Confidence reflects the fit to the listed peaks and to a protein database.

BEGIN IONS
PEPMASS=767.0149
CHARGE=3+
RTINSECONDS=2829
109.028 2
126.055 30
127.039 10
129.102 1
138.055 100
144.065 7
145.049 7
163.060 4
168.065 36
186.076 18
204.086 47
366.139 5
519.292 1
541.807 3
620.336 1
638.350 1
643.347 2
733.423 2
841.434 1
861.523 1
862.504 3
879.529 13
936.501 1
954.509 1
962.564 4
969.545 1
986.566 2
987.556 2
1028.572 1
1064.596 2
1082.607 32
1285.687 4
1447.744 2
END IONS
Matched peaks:
638.350,y5
519.292,b4
620.336,b5
733.423,b6
129.102,y1-H2O
138.055,HexNAc fragment oxonium
144.065,HexNAc fragment oxonium
168.065,HexNAc-2H2O oxonium
186.076,HexNAc-H2O oxonium
204.086,HexNAc oxonium
366.139,HexHexNAc oxonium
541.807,Y1²⁺
643.347,Y2²⁺
879.529,Y0
1082.607,Y1
1285.687,Y2
1447.744,Y3
Possible peptides:
- KLN[Glycan:HexNAc3Hex5]YTLK	90%
Modifications: an N-glycan of composition HexNAc3Hex5 on N3 | Calculated monoisotopic mass: 2298.0248 Da | Share of listed intensity explained: 79% | Cleavages seen: 4 of 6 | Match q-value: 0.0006 | Taxon: Mus musculus | Precursor neutral mass: 2298.023 Da | Residues whose order the peaks leave open: K1-L2, N3-Y4

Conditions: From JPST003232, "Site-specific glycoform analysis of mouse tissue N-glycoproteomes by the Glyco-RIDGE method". This sample is of Mus musculus origin. Sample conditions: material: kidney. enzyme=trypsin. The instrument used was LTQ Orbitrap Velos.